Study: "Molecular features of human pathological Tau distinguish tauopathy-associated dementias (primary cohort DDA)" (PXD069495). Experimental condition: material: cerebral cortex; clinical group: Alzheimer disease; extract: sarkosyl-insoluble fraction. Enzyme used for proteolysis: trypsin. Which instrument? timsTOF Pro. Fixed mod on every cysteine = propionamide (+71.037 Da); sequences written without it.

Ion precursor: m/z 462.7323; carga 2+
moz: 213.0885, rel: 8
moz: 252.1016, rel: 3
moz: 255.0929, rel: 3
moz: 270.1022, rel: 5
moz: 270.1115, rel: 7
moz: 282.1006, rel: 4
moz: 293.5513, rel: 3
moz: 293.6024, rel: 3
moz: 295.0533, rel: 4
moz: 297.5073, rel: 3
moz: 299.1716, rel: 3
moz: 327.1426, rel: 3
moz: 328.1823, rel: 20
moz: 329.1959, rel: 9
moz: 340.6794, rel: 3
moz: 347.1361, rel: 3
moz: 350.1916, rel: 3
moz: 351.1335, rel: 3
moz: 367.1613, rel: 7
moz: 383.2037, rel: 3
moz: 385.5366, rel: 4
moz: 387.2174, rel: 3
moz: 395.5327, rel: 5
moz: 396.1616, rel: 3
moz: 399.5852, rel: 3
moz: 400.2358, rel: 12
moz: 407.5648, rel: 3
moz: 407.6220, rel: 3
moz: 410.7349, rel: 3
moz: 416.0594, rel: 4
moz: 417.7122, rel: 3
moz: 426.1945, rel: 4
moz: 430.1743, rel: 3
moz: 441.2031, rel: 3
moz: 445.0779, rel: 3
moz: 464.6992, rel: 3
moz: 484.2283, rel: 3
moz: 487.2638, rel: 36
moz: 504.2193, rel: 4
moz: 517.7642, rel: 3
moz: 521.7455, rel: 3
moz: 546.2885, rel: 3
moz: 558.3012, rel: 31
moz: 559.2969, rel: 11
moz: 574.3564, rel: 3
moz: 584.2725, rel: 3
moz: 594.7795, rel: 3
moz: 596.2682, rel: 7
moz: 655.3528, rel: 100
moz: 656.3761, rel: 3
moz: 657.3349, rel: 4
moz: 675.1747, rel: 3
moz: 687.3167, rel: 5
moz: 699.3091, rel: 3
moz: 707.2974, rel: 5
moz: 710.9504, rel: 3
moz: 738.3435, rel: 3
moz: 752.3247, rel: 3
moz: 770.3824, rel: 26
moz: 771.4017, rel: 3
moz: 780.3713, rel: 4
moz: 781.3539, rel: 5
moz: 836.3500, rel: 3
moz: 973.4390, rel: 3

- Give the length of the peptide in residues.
  Length: 10 residues.

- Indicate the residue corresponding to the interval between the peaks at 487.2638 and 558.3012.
  Between the peaks lies a gap of 71.0374, matching alanine (A), for which the residue mass is 71.0371.

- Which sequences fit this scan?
  GPDPASAPGR [0.99]

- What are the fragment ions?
  329.1959 (y3), 400.2358 (y4), 487.2638 (y5), 558.3012 (y6), 655.3528 (y7), 328.1823 (y7(2+)), 770.3824 (y8), 270.1115 (b3), 367.1613 (b4), 596.2682 (b7), 383.2037 (y4-17), 252.1016 (b3-18), 213.0885 (int. PD)

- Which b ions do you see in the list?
  b3, b4 and b7.

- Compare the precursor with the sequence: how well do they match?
  Compared with the calculated m/z (462.7303), the error amounts to +4.3 ppm.